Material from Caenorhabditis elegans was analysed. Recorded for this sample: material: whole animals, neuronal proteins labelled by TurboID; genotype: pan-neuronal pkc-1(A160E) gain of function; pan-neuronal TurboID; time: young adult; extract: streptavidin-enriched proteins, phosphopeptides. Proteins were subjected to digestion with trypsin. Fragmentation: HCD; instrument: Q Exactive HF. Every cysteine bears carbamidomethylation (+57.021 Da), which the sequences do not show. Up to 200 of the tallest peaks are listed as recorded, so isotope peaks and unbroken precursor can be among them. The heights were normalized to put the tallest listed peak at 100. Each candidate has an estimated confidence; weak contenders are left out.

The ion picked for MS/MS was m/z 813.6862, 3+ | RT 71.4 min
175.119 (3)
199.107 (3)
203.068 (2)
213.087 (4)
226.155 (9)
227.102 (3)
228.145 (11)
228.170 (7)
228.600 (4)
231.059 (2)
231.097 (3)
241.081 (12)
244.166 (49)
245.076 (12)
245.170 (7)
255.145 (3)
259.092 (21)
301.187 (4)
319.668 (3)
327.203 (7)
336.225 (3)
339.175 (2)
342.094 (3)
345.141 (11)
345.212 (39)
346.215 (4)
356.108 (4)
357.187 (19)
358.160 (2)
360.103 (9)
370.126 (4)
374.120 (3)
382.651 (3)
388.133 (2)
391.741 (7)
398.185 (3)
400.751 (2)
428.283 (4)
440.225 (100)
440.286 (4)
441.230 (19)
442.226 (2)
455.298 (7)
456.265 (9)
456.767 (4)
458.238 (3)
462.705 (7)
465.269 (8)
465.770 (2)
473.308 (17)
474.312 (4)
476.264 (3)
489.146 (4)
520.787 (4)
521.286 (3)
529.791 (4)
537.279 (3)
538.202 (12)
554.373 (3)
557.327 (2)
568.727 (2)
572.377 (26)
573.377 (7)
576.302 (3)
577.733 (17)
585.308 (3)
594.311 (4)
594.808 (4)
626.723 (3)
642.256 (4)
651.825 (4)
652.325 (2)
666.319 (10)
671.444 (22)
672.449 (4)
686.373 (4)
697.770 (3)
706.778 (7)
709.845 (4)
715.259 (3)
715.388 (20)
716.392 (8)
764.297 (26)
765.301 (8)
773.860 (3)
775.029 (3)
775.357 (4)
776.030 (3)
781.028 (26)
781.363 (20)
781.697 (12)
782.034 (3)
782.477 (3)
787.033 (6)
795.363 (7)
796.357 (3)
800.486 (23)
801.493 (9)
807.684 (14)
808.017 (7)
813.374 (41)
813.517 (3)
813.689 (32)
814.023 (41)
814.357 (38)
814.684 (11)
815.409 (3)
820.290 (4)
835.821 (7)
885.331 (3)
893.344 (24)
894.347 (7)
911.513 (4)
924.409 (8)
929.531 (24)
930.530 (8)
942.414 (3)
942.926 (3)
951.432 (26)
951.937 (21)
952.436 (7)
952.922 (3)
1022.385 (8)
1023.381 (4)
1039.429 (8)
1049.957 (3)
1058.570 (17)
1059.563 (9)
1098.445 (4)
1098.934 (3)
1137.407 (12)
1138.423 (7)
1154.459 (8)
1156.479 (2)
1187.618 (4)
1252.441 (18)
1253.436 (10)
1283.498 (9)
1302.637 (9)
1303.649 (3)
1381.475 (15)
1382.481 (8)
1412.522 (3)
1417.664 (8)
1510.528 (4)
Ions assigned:
b4-H3PO4: 440.225
y2: 244.166
p+++ M+1: 814.023
y3: 345.212
p+++ M+2: 814.357
p+++: 813.689
y16++: 951.432
p-H3PO4+++: 781.028
b6: 764.297
y5: 572.377
y8: 929.531
b7: 893.344
y7: 800.486
y6: 671.444
y16++ M+1: 951.937
int EE: 259.092
p-H3PO4+++ M+1: 781.363
b3: 357.187
b4-H3PO4 M+1: 441.230
b10: 1252.441
y4: 473.308
b10-H3PO4++: 577.733
y9: 1058.570
b11: 1381.475
p-H2O+++: 807.684
b9: 1137.407
int EE-H2O: 241.081
p-H3PO4+++ M+2: 781.697
int ED: 245.076
b4: 538.202
b2: 228.145
b6-H3PO4: 666.319
b10 M+1: 1253.436
y7 M+1: 801.493
y2-H2O: 226.155
int EDD: 360.103
b11-H3PO4: 1283.498
y8-H2O++: 456.265
y11: 1302.637
y12: 1417.664
b10-H3PO4: 1154.459
y8 M+1: 930.530
b9-H3PO4: 1039.429
b8: 1022.385
b6 M+1: 765.301
y8++: 465.269
b11 M+1: 1382.481
b8-H3PO4: 924.409
y2 M+1: 245.170
int VK: 228.170
b7-H3PO4: 795.363
b8-H3PO4++: 462.705
y7-H2O++: 391.741
b12-H3PO4++: 706.778
y3-H2O: 327.203
b14-H3PO4++: 835.821
p-H2O+++ M+1: 808.017
y5 M+1: 573.377
b7 M+1: 894.347
y4-H2O: 455.298
y16++ M+2: 952.436
b8 M+1: 1023.381
y8-H2O: 911.513
b13++: 820.290
int EEDD: 489.146
y9++: 529.791
int EEE-H2O: 370.126
y3 M+1: 346.215
y10: 1187.618
b11-H3PO4++: 642.256
b12: 1510.528
y10++ M+1: 594.808
y10++: 594.311
int EED-H2O: 356.108
int VVKT: 428.283
y6 M+1: 672.449
y4 M+1: 474.312
y9-H2O++: 520.787
y8-H2O++ M+1: 456.767
b18++: 1098.445
y11++: 651.825
int EE-CO: 231.097
y7-H2O: 782.477
p-H3PO4+++ M+3: 782.034
int EDD-H2O: 342.094
y16-H2O++: 942.414
int TP: 199.107
y9-H2O++ M+1: 521.286
b7-H3PO4++: 398.185
b10++: 626.723
y10-H2O++: 585.308
b6++: 382.651
y5-H2O: 554.373
b5-H3PO4: 537.279
int EED: 374.120
y6++: 336.225
y11 M+1: 1303.649
int PE: 227.102
y13++: 773.860
y11++ M+1: 652.325
y8++ M+1: 465.770
int EEV: 358.160
b3-H2O: 339.175
y7++: 400.751
int DD: 231.059
int EEE: 388.133
int DD-CO: 203.068
Putative peptide: RAET(ph)PEEEDDEEEEVVKTPK
Confidence in the match: 0.99
Matched intensity: 85% | Backbone bonds with an ion: 16 of 19 | Organism: Caenorhabditis elegans | Observed mass: 2438.037 Da | Residues the ladder does not order: R1-A2, P5-E6, P19-K20